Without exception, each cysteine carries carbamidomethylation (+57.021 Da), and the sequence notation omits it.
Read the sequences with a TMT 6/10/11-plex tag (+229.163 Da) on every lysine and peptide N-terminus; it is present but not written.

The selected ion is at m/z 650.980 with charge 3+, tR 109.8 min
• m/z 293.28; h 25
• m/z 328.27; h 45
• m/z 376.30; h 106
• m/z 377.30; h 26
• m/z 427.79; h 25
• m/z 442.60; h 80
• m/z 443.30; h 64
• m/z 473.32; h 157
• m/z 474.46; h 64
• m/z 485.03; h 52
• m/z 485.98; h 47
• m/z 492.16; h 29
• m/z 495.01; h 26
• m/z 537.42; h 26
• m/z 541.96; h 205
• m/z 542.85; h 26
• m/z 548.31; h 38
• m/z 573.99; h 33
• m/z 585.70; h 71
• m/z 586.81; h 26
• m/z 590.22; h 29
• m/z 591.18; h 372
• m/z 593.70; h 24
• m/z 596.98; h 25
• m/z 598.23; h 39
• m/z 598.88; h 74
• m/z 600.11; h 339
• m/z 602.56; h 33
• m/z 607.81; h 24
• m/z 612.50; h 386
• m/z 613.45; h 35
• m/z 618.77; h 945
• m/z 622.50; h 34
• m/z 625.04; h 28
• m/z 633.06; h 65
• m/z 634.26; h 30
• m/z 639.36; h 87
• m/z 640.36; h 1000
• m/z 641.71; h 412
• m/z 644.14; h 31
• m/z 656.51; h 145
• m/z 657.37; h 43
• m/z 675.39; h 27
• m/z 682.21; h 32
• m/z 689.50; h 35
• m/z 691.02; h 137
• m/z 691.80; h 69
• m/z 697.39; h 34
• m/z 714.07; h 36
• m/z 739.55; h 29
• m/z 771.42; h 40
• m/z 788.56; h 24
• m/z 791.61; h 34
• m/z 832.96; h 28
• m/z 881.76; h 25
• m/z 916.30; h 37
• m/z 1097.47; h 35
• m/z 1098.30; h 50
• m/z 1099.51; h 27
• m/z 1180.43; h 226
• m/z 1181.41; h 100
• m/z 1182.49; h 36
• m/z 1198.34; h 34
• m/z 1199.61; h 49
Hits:
1. GSAQES(ph)LDTIS(ph)PK (prob. 0.60)
2. GS(ph)AQESLDTIS(ph)PK (prob. 0.40)
Protein match: Microtubule-associated protein 2 (Map2, P20357)
Organism: Mus musculus
What each peak is for the first candidate: 328.27 y4-H3PO4^2+, 376.30 y1, 442.60 b7-H3PO4^2+, 473.32 y2, 474.46 y2 13C, 541.96 y7^2+, 591.18 b9-H2O^2+, 600.11 b9^2+, 618.77 parent-H3PO4^3+, 640.36 y3, 656.51 b10^2+, 691.02 b11-H3PO4^2+, 771.42 b6-H3PO4, 832.96 y12^2+, 1097.47 b8, 1180.43 b9-H2O, 1181.41 b9-H2O 13C

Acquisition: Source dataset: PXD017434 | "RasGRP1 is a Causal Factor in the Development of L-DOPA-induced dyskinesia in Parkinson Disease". The analysed material came from Mus musculus. Recorded for this sample: material: striatum; treatment: L-DOPA; extract: phosphopeptide enrichment (Fe-NTA). enzyme=trypsin. Instrument used: Orbitrap Fusion. Fragmentation used: CID. Fragment tolerance: 0.5 m/z.